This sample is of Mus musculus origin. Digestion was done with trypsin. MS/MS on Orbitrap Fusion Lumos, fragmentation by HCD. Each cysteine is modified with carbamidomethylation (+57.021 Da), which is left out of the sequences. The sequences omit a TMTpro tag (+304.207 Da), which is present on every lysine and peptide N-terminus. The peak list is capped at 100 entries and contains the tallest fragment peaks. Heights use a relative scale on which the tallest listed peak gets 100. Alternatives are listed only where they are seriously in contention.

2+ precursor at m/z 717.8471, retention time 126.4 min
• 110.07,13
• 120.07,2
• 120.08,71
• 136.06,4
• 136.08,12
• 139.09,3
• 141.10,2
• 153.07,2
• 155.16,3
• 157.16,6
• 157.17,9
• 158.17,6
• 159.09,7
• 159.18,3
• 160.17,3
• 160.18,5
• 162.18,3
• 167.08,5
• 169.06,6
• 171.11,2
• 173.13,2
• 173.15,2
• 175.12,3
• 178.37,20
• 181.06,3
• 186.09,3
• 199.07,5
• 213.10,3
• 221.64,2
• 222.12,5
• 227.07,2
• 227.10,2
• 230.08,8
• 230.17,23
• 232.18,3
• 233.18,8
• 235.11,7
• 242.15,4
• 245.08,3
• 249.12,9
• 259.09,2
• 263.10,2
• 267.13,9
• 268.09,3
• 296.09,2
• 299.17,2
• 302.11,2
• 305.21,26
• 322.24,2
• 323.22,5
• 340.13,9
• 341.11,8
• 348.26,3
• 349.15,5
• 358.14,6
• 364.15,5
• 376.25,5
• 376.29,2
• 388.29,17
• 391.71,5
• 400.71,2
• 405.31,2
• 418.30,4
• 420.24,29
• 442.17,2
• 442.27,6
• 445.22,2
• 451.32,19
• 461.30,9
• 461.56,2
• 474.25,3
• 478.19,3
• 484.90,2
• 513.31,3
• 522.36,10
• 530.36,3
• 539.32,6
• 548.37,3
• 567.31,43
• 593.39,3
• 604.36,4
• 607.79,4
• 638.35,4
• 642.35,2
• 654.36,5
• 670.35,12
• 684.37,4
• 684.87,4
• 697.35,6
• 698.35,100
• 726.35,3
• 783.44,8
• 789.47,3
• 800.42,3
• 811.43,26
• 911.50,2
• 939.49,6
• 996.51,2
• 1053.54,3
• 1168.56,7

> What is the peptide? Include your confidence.
DFMIQGGDFT
Est. probability: 0.99

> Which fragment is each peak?
120.07 y1 +T | 267.13 y2 +F | 420.24 b1 +D | 567.31 b2 +F | 698.35 b3 +M | 811.43 b4 +I | 939.49 b5 +Q | 996.51 b6 +G | 1053.54 b7 +G | 1168.56 b8 +D | 249.12 y2-H2O | 364.15 y3-H2O | 478.19 y5-H2O | 539.32 a2 | 670.35 a3 | 783.44 a4 | 911.50 a5 | 186.09 int. QG | 230.08 int. GGD | 235.11 int. DF-CO | 242.15 int. IQ | 263.10 int. DF | 299.17 int. IQG | 358.14 int. QGGD | 120.08 immonium F | 305.21 tag ion

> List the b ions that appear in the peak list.
b1, b2, b3, b4, b5, b6, b7 and b8.